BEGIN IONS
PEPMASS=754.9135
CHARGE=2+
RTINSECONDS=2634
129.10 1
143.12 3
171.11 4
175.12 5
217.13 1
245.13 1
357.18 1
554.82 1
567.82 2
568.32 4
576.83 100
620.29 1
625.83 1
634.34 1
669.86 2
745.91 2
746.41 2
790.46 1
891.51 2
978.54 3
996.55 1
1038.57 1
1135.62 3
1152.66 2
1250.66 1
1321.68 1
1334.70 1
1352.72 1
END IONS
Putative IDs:
1. AVADPFTYSLLRR	90%
PTMs: none; Intensity explained: 95%; Precursor neutral mass: 1507.812 Da; Residues whose order the peaks leave open: A1-V2, P5-R12
Peak annotations: 143.12 = a2, 171.11 = b2, 175.12 = y1, 217.13 = int. PF-CO, 245.13 = int. PF, 357.18 = b4, 567.82 = y9-H2O^2, 568.32 = y9-NH3^2, 576.83 = y9^2, 625.83 = y10-NH3^2, 634.34 = y10^2, 669.86 = y11^2, 745.91 = precursor-H2O^2, 746.41 = precursor-NH3^2, 790.46 = y6-NH3, 891.51 = y7-NH3, 1038.57 = y8-NH3, 1135.62 = y9-NH3, 1152.66 = y9, 1250.66 = y10-NH3, 1321.68 = y11-NH3, 1334.70 = b12

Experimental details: Conditions of this sample: run type: standard. The data were collected using HCD fragmentation. Source: synthetic peptides.